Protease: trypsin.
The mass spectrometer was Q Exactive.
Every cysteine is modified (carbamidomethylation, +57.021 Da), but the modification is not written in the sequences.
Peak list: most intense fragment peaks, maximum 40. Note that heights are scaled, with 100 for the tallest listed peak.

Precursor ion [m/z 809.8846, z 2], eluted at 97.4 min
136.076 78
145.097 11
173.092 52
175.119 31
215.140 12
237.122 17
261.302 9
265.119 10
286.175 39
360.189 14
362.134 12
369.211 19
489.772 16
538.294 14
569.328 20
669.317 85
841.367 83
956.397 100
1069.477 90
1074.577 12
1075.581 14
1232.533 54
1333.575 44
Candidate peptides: {"TAITYIDGNGDWHR": "95%"}
Mods: none; Chemical formula: C71H103N21O23; Backbone bonds with an ion: 7 of 13; Stretches of unproven order: T1-A2, G8-H13
Peak assignments: 136.076 immonium Y; 145.097 a2; 173.092 b2; 175.119 y1; 215.140 int(IT); 237.122 int(TY-CO); 265.119 int(TY); 286.175 b3; 369.211 b4-H2O; 841.367 y7; 956.397 y8; 1069.477 y9; 1232.533 y10; 1333.575 y11